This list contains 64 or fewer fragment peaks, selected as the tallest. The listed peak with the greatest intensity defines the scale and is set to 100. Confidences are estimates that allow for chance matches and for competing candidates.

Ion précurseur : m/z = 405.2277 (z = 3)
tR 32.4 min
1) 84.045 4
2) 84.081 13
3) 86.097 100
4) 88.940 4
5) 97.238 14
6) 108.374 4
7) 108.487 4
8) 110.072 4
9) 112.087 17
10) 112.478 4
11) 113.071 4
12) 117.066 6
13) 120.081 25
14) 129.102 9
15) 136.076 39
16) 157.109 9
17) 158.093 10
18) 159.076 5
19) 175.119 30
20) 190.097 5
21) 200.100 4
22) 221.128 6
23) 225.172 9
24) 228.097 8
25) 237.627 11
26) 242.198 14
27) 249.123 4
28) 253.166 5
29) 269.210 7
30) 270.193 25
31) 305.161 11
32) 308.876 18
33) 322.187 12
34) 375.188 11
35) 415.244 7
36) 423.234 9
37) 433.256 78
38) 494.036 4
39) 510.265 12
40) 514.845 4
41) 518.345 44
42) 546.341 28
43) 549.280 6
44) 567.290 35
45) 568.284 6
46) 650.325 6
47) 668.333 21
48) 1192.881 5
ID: RIYITGSTFR, 0.99
PTMs: none; Matched intensity: 78%; Cleavages seen: 8 of 9; Protein: Aa1018 (Vtn, Q7TQ11); Protein positions: 363-372; Cleavage: one end was not made by the enzyme
Labelled peaks:
m/z 86.097: imm L/I
m/z 433.256: b3
m/z 518.345: a4
m/z 136.076: imm Y
m/z 567.290: y5
m/z 175.119: y1
m/z 546.341: b4
m/z 270.193: b2
m/z 120.081: imm F
m/z 668.333: y6
m/z 112.087: imm R-NH3
m/z 242.198: a2
m/z 322.187: y2
m/z 510.265: y4
m/z 305.161: y2-NH3
m/z 158.093: y1-NH3
m/z 157.109: y1-H2O
m/z 423.234: y3
m/z 415.244: b3-H2O
m/z 221.128: int. TF-CO
m/z 549.280: y5-H2O
m/z 650.325: y6-H2O
m/z 253.166: b2-NH3
m/z 159.076: int. TG
m/z 249.123: int. TF

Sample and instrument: Material from Rattus rattus was analysed. Recorded for this sample: material: limb bone; extract: acid-insoluble guanidine hydrochloride extract. Protease: trypsin. MS used: Q Exactive HF.